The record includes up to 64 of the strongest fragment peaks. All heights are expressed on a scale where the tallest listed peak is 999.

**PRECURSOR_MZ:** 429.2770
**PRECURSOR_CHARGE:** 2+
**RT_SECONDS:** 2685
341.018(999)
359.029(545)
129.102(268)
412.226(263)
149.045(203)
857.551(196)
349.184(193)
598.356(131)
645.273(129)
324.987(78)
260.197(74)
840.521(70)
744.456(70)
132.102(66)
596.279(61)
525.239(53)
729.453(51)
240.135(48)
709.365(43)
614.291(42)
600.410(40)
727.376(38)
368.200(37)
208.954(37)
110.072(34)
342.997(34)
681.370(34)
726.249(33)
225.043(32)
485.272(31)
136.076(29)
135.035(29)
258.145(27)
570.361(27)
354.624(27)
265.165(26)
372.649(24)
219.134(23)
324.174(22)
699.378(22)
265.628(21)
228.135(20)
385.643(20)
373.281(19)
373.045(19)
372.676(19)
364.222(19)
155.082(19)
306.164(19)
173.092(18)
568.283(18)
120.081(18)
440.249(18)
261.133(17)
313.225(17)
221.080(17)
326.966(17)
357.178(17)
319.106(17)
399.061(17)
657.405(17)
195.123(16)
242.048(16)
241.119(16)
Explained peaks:
| m/z | ion |
|---|---|
| 132.102 | y1 |
| 240.135 | b2-H2O |
| 241.119 | b2-NH3 |
| 258.145 | b2 |
| 260.197 | y2 |
| 373.281 | y3 |
| 485.272 | b4 |
| 570.361 | a5 |
| 598.356 | b5 |
| 600.410 | y5 |
| 729.453 | y6 |
| 857.551 | parent |
Top candidate: KELNIKI
Estimated probability: 70%
Also possible: KEVGAIKL [15%]
Another sequence also explains some of the peaks.

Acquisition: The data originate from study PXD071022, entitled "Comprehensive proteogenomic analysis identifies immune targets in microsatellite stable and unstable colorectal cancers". Sample organism: Homo sapiens. The sample: material: primary tumor tissue (large intestine); clinical group: colorectal adenocarcinoma; extract: HLA class I peptides (W6/32 immunoprecipitation). Sample preparation did not include digestion with a protease. Measurements were performed with Orbitrap Ascend as the instrument.